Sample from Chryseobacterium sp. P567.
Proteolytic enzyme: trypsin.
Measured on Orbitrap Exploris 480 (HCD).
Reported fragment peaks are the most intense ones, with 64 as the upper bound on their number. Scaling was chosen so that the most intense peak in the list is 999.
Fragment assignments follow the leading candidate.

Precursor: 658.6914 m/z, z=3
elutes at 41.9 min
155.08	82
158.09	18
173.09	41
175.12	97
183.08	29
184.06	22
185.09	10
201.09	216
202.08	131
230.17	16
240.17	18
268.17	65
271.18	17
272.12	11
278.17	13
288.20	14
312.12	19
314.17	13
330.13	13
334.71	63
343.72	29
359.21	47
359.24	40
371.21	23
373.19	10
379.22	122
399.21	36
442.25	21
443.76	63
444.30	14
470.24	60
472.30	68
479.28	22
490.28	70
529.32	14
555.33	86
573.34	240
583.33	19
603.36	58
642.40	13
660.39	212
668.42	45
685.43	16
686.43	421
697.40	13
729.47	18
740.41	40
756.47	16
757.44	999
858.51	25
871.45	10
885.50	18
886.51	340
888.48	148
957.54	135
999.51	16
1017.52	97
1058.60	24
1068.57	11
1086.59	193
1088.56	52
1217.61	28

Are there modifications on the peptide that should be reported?
Yep: a TMT 6/10/11-plex tag on the N-terminus.

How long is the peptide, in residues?
Peptide length = 16 residues.

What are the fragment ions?
PG internal	155.08
y1-NH3	158.09
AE-CO internal	173.09
y1	175.12
AE-H2O internal	183.08
AE internal	201.09
whole tag	230.17
PGL internal	268.17
y2-NH3	271.18
AEA internal	272.12
y2	288.20
EAE-H2O internal	312.12
LAE internal	314.17
EAE internal	330.13
b1	359.21
y3	359.24
GLMA internal	373.19
y7(2+)	379.22
MPGL internal	399.21
a2	444.30
PGLMA internal	470.24
b2	472.30
y4	490.28
b3-H2O	555.33
b3	573.34
PGLMAI internal	583.33
y5	603.36
y6	660.39
b4-H2O	668.42
b4	686.43
y7-NH3	740.41
y7	757.44
a6	858.51
y8-NH3	871.45
b6	886.51
y8	888.48
b7	957.54
y9-H2O	999.51
y9	1017.52
a8	1058.60
b8-H2O	1068.57
b8	1086.59
y10	1088.56

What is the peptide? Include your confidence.
[+229.1629]-EITLAEAEMPGLMAIR - confident, 99%

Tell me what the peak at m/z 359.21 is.
The ion b1 gives the peak at m/z 359.21; it corresponds to the first residue (E), charge 1+.

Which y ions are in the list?
y1, y2, y3, y4, y5, y6, y7, y8, y9 and y10.